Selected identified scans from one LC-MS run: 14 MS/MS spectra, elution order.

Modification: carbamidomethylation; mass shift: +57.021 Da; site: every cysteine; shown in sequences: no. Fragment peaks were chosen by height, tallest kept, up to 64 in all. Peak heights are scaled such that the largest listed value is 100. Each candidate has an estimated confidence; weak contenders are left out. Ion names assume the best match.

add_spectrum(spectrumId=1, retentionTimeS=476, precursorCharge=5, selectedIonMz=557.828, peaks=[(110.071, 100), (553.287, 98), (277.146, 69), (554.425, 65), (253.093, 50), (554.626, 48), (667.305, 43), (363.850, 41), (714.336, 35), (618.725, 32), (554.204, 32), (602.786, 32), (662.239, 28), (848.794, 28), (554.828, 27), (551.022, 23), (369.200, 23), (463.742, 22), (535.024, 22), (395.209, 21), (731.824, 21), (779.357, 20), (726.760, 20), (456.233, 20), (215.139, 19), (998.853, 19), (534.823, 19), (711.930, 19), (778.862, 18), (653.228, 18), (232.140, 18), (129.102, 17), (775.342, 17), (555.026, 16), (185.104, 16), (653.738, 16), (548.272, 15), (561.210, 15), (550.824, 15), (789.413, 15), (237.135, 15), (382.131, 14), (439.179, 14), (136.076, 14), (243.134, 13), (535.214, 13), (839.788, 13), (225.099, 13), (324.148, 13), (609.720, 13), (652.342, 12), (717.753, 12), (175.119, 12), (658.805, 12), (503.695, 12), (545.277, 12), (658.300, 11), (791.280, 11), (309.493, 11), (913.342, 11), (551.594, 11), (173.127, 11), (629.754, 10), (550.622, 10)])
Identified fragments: y1 +R 175.119, y2 +G 232.140, y3 +H 369.200, y3^2 185.104, y4 +S 456.233, y5 +P 553.287, y5^2 277.146, y6 +V 652.342, y7 +H 789.413, y7^2 395.209, y8^2 +H 463.742, y8^3 309.493, y9^2 +Y 545.277, y9^3 363.850, y10^2 +D 602.786, y11^2 +E 667.305, y12^2 +E 731.824, y13^2 +S 775.342, y22^5 534.823, b2 +DH 253.093, b3 +E 382.131, b5^2 +HK 324.148, b7^2 +DD 439.179, b8^2 +E 503.695, b9^2 +D 561.210, b10^2 +D 618.725, b11^2 +S 662.239, b12^2 +E 726.760, b13^2 +E 791.280, b14^2 +D 848.794, b16^2 +YH 998.853, b17^3 +H 711.930, y11-H2O^2 658.300, b10-H2O^2 609.720, b11-H2O^2 653.228, b12-H2O^2 717.753, b14-H2O^2 839.788, a2 225.099, parent-NH3^5 554.425, internal HV 237.135, imm(H) 110.071, imm(Y) 136.076, y22^5+i 535.024, parent-NH3^5+i 554.626, parent-NH3^5+2i 554.828, parent-NH3^5+3i 555.026, y11-H2O^2+i 658.805
Best match: DHEHKDDEDDSEEDYHHVPSHGR, high, 99%
Matched intensity: 80%; From protein: Histidine-rich calcium-binding protein (Hrc, Q9WVE4)

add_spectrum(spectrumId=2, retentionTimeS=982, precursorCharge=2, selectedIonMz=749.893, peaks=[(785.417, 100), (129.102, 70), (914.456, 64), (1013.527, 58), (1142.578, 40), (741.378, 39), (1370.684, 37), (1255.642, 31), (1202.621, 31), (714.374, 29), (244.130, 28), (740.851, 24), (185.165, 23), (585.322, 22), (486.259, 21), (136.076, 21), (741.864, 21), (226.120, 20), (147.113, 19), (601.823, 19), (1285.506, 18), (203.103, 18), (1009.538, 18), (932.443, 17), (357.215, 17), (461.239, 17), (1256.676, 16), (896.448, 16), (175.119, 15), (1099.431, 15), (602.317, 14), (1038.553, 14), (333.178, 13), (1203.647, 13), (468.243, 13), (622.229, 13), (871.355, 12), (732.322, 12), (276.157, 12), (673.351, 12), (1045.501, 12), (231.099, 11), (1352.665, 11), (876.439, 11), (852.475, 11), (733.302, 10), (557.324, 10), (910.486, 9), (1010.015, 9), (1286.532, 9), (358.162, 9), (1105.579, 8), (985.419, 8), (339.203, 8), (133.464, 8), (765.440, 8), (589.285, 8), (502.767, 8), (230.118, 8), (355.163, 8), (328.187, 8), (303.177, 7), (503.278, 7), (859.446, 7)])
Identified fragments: y1 +K 147.113, y2 +E 276.157, y3 +G 333.178, y4 +Q 461.239, y5 +Q 589.285, y7 +PV 785.417, y8 +E 914.456, y9 +V 1013.527, y10 +E 1142.578, y11 +I 1255.642, y12 +D 1370.684, b2 +KD 244.130, b3 +I 357.215, b4 +E 486.259, b5 +V 585.322, b6 +E 714.374, b8 +PV 910.486, b9 +Q 1038.553, b12 +QGE 1352.665, y1-H2O 129.102, y8-H2O 896.448, b2-H2O 226.120, b3-H2O 339.203, b4-H2O 468.243, parent-NH3^2 741.378, internal DIE 358.162
Best match: KDIEVEPVQQGEK, high, 99%
Matched intensity: 59%; From protein: Rho-associated protein kinase 1 (Rock1, P70335)

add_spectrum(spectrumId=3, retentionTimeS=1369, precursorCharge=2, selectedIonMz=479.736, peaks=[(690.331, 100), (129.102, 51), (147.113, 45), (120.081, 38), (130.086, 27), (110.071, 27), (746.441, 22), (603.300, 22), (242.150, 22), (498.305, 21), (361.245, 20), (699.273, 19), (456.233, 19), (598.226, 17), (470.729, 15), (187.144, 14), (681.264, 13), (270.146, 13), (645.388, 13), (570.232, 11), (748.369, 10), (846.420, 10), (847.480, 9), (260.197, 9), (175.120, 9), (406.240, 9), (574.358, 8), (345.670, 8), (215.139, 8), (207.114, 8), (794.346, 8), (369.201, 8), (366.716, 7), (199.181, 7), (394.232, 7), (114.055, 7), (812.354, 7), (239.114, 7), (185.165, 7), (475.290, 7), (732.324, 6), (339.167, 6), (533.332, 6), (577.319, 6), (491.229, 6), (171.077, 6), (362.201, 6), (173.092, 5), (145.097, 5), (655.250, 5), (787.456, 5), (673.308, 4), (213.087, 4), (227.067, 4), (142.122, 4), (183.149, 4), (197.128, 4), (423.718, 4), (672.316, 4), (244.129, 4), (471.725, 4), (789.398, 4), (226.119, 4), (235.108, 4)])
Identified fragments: y1 +K 147.113, y2 +L 260.197, y3 +T 361.245, y4 +H 498.305, b2 +(-17.03)-QD 227.067, b5 +SFH 598.226, b6 +T 699.273, b7 +L 812.354, y1-H2O 129.102, y1-NH3 130.086, b6-H2O 681.264, b7-H2O 794.346, a5 570.232, parent-H2O^2 470.729, imm(H) 110.071, imm(F) 120.081
Best match: (-17.03)-QDSFHTLK, high, 99%
Matched intensity: 41%; From protein: Ras-related protein Rab-31 (Rab31, Q921E2)

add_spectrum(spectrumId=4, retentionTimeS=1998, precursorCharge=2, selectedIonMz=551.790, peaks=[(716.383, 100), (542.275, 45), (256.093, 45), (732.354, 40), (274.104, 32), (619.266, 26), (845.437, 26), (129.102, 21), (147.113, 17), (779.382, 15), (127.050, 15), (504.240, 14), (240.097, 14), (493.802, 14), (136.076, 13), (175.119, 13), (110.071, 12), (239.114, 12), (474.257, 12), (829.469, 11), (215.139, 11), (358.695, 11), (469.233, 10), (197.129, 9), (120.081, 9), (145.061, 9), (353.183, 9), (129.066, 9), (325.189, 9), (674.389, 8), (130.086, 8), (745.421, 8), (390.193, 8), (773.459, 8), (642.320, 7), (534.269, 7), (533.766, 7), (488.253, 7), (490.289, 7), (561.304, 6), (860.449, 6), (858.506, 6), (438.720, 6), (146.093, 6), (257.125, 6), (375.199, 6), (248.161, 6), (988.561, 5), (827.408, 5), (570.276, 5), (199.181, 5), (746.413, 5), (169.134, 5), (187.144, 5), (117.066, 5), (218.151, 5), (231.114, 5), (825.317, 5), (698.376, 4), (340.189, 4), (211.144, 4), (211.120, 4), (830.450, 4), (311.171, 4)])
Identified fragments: y1 +K 147.113, y2 +T 248.161, y4 +LE 490.289, y6 +PE 716.383, y6^2 358.695, y7 +I 829.469, b2 +GS 145.061, b3 +E 274.104, y1-H2O 129.102, y1-NH3 130.086, y6-H2O 698.376, b2-H2O 127.050, b3-H2O 256.093, a2 117.066, internal EIP 340.189, internal EIPE 469.233, internal PELET 570.276
Best match: GSEIPELETK, fairly high, 90%
Matched intensity: 39%; From protein: EH domain-binding protein 1-like protein 1 (Ehbp1l1, Q99MS7)

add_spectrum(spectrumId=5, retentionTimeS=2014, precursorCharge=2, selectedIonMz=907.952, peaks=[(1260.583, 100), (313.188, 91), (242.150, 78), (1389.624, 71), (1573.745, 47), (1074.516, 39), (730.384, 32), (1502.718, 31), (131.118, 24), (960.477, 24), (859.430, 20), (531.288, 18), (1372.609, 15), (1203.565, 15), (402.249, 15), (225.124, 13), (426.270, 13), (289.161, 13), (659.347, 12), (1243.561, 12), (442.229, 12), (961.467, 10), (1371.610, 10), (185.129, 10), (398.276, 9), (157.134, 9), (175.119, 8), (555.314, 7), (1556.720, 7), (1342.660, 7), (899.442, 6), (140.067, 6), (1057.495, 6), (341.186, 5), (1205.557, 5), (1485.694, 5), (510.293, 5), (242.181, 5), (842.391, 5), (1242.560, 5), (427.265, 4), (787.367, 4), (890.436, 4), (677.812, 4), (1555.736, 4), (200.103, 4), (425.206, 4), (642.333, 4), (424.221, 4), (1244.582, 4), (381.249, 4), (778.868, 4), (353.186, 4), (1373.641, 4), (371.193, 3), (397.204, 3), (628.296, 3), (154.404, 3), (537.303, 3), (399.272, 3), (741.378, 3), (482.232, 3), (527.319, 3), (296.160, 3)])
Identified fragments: y1 +R 175.119, y2 +N 289.161, y3 +L 402.249, y4 +E 531.288, y5 +Q 659.347, y6 +A 730.384, y7 +E 859.430, y8 +T 960.477, y9 +N 1074.516, y10 +E 1203.565, y11 +G 1260.583, y12 +E 1389.624, y13 +L 1502.718, y14 +A 1573.745, b2 +LQ 242.150, b3 +A 313.188, b4 +L 426.270, b5 +E 555.314, b7 +GE 741.378, y9-NH3 1057.495, y11-NH3 1243.561, y12-H2O 1371.610, y12-NH3 1372.609, y13-NH3 1485.694, y14-H2O 1555.736, y14-NH3 1556.720, y14-NH3^2 778.868, b2-NH3 225.124, b3-NH3 296.160, b5-H2O 537.303, a4 398.276, a5 527.319, parent-NH3^2 899.442, internal AL-CO 157.134, internal AL 185.129, internal QA 200.103, internal QEL 371.193, internal QALE 442.229
Best match: LQALEGENTEAQELNR, high, 99%
Matched intensity: 85%; From protein: FYVE and coiled-coil domain-containing protein 1 (Fyco1, Q8VDC1)

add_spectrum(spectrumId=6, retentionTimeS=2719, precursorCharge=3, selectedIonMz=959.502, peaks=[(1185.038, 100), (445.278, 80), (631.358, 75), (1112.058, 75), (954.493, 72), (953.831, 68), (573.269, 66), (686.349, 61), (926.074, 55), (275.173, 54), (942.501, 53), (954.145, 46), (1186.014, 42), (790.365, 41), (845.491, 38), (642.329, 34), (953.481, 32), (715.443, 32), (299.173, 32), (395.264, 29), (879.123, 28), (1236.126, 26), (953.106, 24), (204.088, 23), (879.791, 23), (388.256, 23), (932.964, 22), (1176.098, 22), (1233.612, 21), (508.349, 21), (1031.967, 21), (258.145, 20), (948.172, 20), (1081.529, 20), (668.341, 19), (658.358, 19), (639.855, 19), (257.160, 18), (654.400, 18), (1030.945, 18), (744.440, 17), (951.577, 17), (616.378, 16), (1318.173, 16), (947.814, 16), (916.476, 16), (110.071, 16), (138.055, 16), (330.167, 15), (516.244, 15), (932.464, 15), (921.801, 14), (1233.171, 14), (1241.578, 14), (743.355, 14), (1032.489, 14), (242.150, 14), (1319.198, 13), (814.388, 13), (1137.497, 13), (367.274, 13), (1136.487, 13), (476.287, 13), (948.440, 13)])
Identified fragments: y5 616.378, y6 +V 715.443, y8 +HV 951.577, y8^2 476.287, y11^2 +CGD 642.329, y13^2 +SD 743.355, y16^2 +HQL 932.464, y19^2 +PVY 1112.058, y20^2 +K 1176.098, y23^2 +GLN 1318.173, y23^3 879.123, y24^3 +Q 921.801, b2 +LQ 242.150, b3 +G 299.173, b6 +LNK 654.400, b11^2 639.855, b19^2 1081.529, parent-H2O^3 953.481, parent-NH3^3 953.831, imm(H) 110.071, y16^2+i 932.964
Best match: LQGLNKPVYHQLSDCGDHVVIINTR, fairly high, 90%
Matched intensity: 29%; From protein: Large ribosomal subunit protein uL13m (Mrpl13, Q9D1P0)

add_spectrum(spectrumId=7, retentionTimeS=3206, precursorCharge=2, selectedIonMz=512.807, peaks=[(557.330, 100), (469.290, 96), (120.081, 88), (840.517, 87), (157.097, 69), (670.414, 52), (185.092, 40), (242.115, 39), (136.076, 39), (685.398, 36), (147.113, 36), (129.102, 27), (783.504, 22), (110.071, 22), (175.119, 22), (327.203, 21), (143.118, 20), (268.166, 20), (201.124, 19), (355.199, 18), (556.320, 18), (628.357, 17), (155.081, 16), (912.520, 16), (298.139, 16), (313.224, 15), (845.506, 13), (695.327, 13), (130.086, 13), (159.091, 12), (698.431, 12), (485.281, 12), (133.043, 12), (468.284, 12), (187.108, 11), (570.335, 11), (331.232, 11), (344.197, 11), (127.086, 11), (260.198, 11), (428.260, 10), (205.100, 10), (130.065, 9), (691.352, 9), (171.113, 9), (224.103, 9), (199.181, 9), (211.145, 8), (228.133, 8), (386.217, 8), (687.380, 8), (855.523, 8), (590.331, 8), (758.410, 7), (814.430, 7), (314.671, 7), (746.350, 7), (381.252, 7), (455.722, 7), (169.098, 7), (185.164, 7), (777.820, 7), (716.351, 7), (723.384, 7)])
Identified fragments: y1 +K 147.113, y2 +L 260.198, y3 +A 331.232, y5 +PE 557.330, y6 +L 670.414, y7 +L 783.504, y8 +G 840.517, y9^2 +P 469.290, b2 +SP 185.092, b3 +G 242.115, b4 +L 355.199, b5 +L 468.284, y1-H2O 129.102, y1-NH3 130.086, y3-H2O 313.224, y6-NH3^2 327.203, b3-H2O 224.103, a2 157.097, internal PG-CO 127.086, internal GL-CO 143.118, internal PG 155.081, internal GL 171.113, internal LP 211.145, internal PGL 268.166, internal PEA 298.139, internal PGLL 381.252
Best match: SPGLLPEALK, high, 99%
Matched intensity: 59%; From protein: FK506-binding protein-like (Fkbpl, O35450)

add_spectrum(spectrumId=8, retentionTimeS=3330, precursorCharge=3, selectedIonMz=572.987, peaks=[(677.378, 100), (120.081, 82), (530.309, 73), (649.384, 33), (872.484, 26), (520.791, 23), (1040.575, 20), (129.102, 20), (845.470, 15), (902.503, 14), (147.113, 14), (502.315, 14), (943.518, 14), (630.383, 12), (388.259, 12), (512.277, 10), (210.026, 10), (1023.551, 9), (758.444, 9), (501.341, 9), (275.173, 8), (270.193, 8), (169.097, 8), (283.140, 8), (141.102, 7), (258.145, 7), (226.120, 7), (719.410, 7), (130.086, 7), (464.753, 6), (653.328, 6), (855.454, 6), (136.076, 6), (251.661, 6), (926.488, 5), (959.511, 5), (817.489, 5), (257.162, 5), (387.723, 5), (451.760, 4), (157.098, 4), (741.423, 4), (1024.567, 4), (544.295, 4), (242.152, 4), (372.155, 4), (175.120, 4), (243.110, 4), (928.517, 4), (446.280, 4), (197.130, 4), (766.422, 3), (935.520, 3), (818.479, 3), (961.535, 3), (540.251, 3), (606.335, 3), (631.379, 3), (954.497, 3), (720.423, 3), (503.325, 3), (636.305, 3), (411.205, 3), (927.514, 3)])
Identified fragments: y1 +K 147.113, y2 +Q 275.173, y3 +L 388.259, y4 +I 501.341, y5 +E 630.383, y6 +Q 758.444, y7 +N 872.484, y8 +A 943.518, y9 +P 1040.575, y9^2 520.791, b2 +RI 270.193, b4 +PY 530.309, b5 +F 677.378, b6^2 +P 387.723, b7 +A 845.470, b8 +N 959.511, y1-H2O 129.102, y1-NH3 130.086, y2-H2O 257.162, y2-NH3 258.145, y6-NH3 741.423, y7-NH3 855.454, y8-NH3 926.488, y9-NH3 1023.551, y9-NH3^2 512.277, b3-H2O^2 175.120, a4 502.315, a5 649.384, internal PA-CO 141.102, internal PA 169.097, internal LQ 242.152, internal NQ 243.110, internal PAN 283.140, internal PANQEI 653.328, imm(F) 120.081, imm(Y) 136.076
Best match: RIPYFPANQEILQK, high, 99%
Matched intensity: 83%; From protein: Adenylosuccinate synthetase isozyme 1 (Adss1, P28650)

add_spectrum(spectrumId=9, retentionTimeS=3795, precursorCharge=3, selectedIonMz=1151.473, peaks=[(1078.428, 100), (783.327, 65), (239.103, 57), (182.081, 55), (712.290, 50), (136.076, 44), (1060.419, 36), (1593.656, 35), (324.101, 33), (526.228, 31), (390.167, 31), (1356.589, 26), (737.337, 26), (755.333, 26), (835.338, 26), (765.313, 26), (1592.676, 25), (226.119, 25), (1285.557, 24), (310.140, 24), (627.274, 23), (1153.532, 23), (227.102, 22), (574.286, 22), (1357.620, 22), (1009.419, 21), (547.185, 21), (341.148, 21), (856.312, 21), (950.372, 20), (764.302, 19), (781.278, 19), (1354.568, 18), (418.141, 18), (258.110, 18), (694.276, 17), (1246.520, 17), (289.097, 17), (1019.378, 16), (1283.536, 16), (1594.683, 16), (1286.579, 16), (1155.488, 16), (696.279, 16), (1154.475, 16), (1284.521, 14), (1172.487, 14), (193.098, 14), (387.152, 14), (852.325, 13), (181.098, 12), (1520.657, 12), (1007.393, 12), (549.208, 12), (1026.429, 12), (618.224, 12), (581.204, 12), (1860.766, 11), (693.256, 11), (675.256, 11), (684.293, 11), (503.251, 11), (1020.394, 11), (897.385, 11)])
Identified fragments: y1 +Y 182.081, y2 +G 239.103, y3 +A 310.140, y6 +QEE 696.279, y7 +C 856.312, y8 +Y 1019.378, y13 1592.676, b2 +YC 324.101, b4 +PQ 549.208, b6 +GS 693.256, b7 +A 764.302, b8 +A 835.338, b9 +D 950.372, b10 +G 1007.393, b11 +A 1078.428, b13 +PA 1246.520, b20 1860.766, b6-H2O 675.256, b11-H2O 1060.419, internal GAP 226.119, internal AAD 258.110, internal DGAP 341.148, internal QEE 387.152, internal PEY 390.167, internal CQE 418.141, internal PEYL 503.251, internal PAGDGQ 526.228, internal CQEE 547.185, internal PEYLA 574.286, internal YCQE 581.204, imm(Y) 136.076
Best match: YCPQGSAADGAPAGDGQGEAPEYLAYCQEEAGY, high, 99%
Matched intensity: 54%; From protein: Calponin-2 (Cnn2, Q08093)

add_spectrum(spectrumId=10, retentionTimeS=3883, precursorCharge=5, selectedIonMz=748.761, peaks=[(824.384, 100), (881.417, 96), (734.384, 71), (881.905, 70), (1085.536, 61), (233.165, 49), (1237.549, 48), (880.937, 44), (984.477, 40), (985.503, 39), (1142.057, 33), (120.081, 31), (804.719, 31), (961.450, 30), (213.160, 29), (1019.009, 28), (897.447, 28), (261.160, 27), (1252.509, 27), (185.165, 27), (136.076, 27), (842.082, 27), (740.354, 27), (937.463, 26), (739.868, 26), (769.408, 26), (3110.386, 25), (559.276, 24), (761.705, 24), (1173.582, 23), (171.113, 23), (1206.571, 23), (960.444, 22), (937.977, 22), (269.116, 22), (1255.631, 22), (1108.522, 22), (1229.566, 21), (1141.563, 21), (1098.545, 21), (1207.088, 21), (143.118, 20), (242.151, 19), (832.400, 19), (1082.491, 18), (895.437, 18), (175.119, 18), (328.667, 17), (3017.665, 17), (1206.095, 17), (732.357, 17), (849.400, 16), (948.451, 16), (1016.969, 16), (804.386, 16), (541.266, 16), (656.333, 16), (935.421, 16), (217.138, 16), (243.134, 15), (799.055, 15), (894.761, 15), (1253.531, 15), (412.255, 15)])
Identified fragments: y14^2 824.384, y15^2 +L 880.937, y16^2 +I 937.463, y17^2 +Y 1019.009, y19^3 +SA 732.357, y20^2 +S 1141.563, y21^2 +E 1206.095, y21^3 804.386, y22^3 +L 842.082, y24^3 +SA 894.761, b2 +QL 242.151, b5 +SET 559.276, b6 +P 656.333, b7 +L 769.408, b5-H2O 541.266, b8-NH3 881.417, imm(Y) 136.076, y21^3+i 804.719, y20^2+i 1142.057
Best match: QLSETPLECSALESSAYILPHRPDNIESCTHGK, fairly high, 90%
Matched intensity: 33%; From protein: Ectonucleotide pyrophosphatase/phosphodiesterase family member 1 (Enpp1, P06802)

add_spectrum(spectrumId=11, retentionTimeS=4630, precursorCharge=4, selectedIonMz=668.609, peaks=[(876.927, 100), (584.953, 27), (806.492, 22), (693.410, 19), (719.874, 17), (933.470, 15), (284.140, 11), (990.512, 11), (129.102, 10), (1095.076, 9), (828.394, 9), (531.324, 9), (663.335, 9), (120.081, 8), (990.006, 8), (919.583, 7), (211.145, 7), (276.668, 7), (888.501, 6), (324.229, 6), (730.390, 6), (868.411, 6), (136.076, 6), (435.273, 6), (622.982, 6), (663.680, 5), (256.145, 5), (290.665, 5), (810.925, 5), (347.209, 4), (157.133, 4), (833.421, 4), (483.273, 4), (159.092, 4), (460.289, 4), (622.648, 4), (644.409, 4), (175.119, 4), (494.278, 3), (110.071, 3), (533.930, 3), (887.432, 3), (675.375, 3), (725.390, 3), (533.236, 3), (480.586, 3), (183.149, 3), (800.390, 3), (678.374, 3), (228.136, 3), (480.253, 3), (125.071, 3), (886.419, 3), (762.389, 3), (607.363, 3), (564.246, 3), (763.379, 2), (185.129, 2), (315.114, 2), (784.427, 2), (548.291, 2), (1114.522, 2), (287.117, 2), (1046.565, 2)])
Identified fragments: y1 +R 175.119, y3 +FL 435.273, y7 888.501, y11^2 719.874, y11^3 480.253, y13^2 +GC 828.394, y14^2 +P 876.927, y14^3 584.953, y15^2 +L 933.470, y15^3 622.648, y16^2 +I 990.006, y17^2 +L 1046.565, y18^2 +P 1095.076, y18^3 730.390, b4 483.273, b5^2 +P 290.665, b6 +L 693.410, b6^2 347.209, b7 +I 806.492, b8 +L 919.583, b8^2 460.289, y14-NH3^2 868.411, b13-H2O^2 725.390, internal PL-CO 183.149, internal PL 211.145, internal PW-CO 256.145, internal PW 284.140, internal PGC 315.114, internal PLI 324.229, internal PWPL 494.278, internal PWPLI 607.363, imm(H) 110.071, imm(F) 120.081, imm(W) 159.092, y11^3+i 480.586, y15^3+i 622.982, y16^2+i 990.512
Best match: KAPWPLILPGCPHRCPLQDFLR, fairly high, 90%
Matched intensity: 77%; From protein: Lysosomal acid phosphatase (Acp2, P24638)

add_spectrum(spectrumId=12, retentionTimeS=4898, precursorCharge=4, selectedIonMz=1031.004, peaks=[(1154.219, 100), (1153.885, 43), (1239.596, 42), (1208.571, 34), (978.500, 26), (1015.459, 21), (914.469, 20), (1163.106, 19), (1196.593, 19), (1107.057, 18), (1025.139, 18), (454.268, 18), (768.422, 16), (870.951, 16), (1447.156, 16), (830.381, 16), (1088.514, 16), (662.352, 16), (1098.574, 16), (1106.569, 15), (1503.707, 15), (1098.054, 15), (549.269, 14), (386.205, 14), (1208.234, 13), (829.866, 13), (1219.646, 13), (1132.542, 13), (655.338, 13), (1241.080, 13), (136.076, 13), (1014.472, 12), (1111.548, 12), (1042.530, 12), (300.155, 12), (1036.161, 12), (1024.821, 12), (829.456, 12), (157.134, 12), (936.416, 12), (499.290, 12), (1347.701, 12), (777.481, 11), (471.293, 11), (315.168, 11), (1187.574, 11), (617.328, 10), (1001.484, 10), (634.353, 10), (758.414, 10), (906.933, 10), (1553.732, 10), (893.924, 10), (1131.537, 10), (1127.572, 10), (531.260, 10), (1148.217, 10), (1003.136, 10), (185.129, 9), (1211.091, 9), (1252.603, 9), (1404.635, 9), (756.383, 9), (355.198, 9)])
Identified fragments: y8 830.381, y16^2 829.866, y17^2 +K 893.924, y22^2 1187.574, y26^2 1447.156, y27^2 +L 1503.707, y30^3 +SAV 1088.514, y32^3 +PV 1153.885, y33^3 +Y 1208.234, b2 +AL 185.129, b5 +SGG 386.205, b6 +L 499.290, b7 +Y 662.352, a2 157.134, a6 471.293, a7 634.353, internal LSGG 315.168, internal PVSA 355.198, internal PVSAV 454.268, imm(Y) 136.076, y32^3+i 1154.219, y33^3+i 1208.571
Best match: ALSGGLYPVSAVLCDDEIM(+15.99)LTIKPGEHGSTYGGNPLGCR, fairly high, 90%
Matched intensity: 42%; From protein: Ornithine aminotransferase, mitochondrial (Oat, P29758)

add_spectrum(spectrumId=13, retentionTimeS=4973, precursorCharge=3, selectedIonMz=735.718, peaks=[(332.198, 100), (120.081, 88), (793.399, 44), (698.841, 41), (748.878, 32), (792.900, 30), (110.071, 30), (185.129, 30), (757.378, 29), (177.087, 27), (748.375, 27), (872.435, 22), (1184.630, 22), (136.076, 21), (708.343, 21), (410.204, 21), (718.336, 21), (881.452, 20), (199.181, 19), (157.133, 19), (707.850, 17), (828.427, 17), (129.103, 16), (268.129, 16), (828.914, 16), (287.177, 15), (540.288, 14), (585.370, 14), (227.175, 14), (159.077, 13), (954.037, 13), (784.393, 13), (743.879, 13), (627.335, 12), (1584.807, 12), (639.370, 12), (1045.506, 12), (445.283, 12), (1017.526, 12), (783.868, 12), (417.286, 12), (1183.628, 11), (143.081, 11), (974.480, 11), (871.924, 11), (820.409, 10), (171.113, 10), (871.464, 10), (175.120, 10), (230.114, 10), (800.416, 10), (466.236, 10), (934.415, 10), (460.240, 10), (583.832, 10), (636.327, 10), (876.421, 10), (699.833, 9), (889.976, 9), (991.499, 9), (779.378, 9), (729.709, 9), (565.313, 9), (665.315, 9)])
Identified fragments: y2 +AS 177.087, y8 665.315, b2 +AL 185.129, b3 +F 332.198, b4 +L 445.283, b8 871.464, y2-H2O 159.077, y3-H2O 230.114, y9-H2O 718.336, y19-H2O^2 871.924, a2 157.133, a4 417.286, parent-H2O^3 729.709, internal PPMTL 540.288, imm(H) 110.071, imm(F) 120.081
Best match: ALFLPPMTLPPHGPASGSSVAAS, fairly high, 90%
Matched intensity: 35%; From protein: Protein C10 (Grcc10, O35127)

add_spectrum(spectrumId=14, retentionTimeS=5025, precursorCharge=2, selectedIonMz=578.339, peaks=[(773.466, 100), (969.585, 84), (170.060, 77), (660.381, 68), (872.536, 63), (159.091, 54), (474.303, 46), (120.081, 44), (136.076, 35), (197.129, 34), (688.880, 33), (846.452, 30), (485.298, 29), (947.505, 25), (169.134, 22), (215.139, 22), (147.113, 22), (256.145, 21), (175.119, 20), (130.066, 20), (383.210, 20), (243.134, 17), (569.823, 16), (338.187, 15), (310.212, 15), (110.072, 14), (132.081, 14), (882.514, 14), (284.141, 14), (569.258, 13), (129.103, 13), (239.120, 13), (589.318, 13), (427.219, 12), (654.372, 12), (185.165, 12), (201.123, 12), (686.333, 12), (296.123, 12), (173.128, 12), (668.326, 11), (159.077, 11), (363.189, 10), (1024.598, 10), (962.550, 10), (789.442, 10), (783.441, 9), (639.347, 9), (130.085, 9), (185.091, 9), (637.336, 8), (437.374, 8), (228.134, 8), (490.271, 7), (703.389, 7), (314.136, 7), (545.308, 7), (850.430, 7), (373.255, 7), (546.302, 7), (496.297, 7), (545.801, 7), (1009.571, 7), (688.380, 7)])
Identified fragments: y1 +R 175.119, y3 +VV 373.255, y4 +T 474.303, y5 +W 660.381, y6 +L 773.466, y7 +V 872.536, y8 +P 969.585, y8^2 485.298, b2 +WP 284.141, b3 +V 383.210, b4 +L 496.297, a2 256.145, parent-NH3^2 569.823, internal PV-CO 169.134, internal TV-CO 173.128, internal PV 197.129, internal TV 201.123, internal PVL 310.212, imm(W) 159.091
Best match: WPVLWTVVR, high, 99%
Matched intensity: 49%; From protein: Small integral membrane protein 12 (Smim12, Q78RX3)
Probable second peptide in the scan: ENIETVVTGSLDDLVK [z=3] - y1 147.113, y5 589.318, b6 686.333, y7 789.442, y8 846.452, y9 947.505

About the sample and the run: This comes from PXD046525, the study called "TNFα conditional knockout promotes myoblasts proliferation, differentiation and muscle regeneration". In terms of species, the sample is from Mus musculus. Digested with trypsin. Peptides were fragmented with HCD and the spectra were recorded on Orbitrap Exploris 480.